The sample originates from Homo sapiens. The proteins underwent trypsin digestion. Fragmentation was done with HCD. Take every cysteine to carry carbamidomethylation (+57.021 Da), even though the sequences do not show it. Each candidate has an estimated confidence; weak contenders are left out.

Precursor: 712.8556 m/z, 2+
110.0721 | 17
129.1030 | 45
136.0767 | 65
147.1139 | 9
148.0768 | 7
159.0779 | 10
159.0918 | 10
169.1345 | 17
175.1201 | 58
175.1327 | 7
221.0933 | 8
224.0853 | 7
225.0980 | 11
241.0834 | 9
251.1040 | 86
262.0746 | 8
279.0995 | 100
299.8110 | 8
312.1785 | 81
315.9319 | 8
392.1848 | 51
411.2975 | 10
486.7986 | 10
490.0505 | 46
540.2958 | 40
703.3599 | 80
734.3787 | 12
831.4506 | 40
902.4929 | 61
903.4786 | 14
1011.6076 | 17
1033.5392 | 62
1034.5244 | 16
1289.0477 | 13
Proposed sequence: DYIMAKYVEHR, probability 99%
Molecular formula: C64H97N17O18S
Mass error: +3.4 ppm
Intensity explained: 71%
From protein: Arf-GAP with SH3 domain, ANK repeat and PH domain-containing protein 3 (ASAP3, Q8TDY4)
Position in protein: 529-539
Taxon: Homo sapiens
Observed mass: 1423.697 Da
Order not shown by the fragments: D1-Y2, V8-E9
Labelled peaks:
- 110.07: immonium H
- 136.08: immonium Y
- 175.12: y1+
- 251.10: a2+
- 279.10: b2+
- 312.18: y2+
- 392.18: b3+
- 540.30: y4+
- 703.36: y5+
- 831.45: y6+
- 902.49: y7+
- 1033.54: y8+